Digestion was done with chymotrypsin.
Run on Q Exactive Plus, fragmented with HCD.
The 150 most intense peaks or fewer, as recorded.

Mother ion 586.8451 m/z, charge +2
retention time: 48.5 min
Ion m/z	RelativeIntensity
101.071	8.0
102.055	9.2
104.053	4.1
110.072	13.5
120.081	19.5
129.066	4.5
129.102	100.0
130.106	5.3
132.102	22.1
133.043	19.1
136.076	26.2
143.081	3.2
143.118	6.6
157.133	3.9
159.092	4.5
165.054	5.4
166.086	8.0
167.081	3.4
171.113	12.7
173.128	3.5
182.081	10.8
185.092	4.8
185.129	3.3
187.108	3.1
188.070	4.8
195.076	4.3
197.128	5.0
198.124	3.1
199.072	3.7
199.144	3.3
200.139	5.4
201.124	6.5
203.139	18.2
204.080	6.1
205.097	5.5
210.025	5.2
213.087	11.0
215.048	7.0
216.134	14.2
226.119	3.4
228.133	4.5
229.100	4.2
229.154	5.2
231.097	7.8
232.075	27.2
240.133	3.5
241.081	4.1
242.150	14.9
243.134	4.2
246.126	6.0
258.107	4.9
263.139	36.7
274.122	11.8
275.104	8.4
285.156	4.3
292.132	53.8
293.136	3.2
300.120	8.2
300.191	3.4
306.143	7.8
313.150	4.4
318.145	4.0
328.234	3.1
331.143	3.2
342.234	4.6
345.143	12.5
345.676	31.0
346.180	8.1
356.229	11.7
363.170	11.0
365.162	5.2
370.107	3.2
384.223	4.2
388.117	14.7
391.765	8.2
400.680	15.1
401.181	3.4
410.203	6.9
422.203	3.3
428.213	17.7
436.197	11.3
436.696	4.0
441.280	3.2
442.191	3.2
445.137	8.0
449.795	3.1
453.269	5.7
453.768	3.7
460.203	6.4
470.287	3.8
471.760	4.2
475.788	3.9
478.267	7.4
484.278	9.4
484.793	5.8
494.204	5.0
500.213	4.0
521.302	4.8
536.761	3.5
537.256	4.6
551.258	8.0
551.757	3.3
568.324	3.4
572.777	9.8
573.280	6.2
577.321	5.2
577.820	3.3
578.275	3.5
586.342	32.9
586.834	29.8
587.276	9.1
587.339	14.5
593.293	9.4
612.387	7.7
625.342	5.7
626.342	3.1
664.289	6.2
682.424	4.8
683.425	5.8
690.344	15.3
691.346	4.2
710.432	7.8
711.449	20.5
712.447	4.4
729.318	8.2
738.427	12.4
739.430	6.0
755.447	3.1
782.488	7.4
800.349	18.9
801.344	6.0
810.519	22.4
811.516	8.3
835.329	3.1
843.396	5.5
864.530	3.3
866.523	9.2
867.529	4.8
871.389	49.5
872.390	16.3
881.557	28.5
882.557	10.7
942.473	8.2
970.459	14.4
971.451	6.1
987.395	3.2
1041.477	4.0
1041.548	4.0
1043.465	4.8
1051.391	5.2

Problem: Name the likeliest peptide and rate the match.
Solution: KAKGVQVVAC(+57.02)L
Confidence in the match: 99%
Runners-up: -

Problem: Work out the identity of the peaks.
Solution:
101.071,immonium Q
132.102,y1
133.043,immonium C(cam)
200.139,b2
274.122,y2-H2O
292.132,y2
293.136,y2 M+1
328.234,b3
356.229,b7^2
363.170,y3
441.280,b9^2
521.302,b10^2
612.387,b6
711.449,b7
712.447,b7 M+1
810.519,b8
811.516,b8 M+1
864.530,b9-NH3
881.557,b9
882.557,b9 M+1

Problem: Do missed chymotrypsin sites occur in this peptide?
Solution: Zero.

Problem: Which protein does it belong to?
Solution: Peroxiredoxin-5, mitochondrial (PRDX5, P30044), residues 116 to 126.